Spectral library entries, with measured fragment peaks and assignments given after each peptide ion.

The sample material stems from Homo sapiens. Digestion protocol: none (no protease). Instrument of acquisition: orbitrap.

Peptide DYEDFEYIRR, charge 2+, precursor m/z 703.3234
110.071 10
112.087 9 imm(R-NH3)
120.081 17 imm(F)
129.102 8
136.076 32 imm(Y)
157.108 3 y1-H2O+
175.119 39 y1+
188.071 3
206.081 3
233.092 5
235.108 5
245.077 3 int(ED)
249.124 3 int(FE-CO)
251.103 97 a2+
265.119 8 int(YE-CO)
277.118 6 int(FE)
279.098 24 b2+
293.113 5 int(YE)
297.167 3
314.194 4 y2-NH3+
315.177 3
331.220 2 y2+
368.709 3 y5++
392.146 6 int(EDF)
408.140 8 b3+
427.277 4 y3-NH3+
440.181 3 int(FEY)
451.267 3
523.167 6 b4+
547.335 2
590.341 20 y4-NH3+
607.366 21 y4+
676.377 4
694.389 3
709.368 3
719.383 18 y5-NH3+
727.377 5
736.410 7 y5+
823.449 6
824.392 5
842.404 6
866.452 21 y6-NH3+
883.478 100 y6+
938.473 8
953.438 4
956.485 3
971.448 5
981.478 30 y7-NH3+
998.502 25 y7+
1028.601 17
1049.508 3
1067.517 8
1092.514 7
1110.520 22 y8-NH3+
1127.548 16 y8+
1134.510 2
1179.526 3
1231.529 4 b9+
1249.537 10
1290.610 75 y9+
1290.712 3
1387.615 9
1405.639 72 p+
1405.755 10
How sure: very strong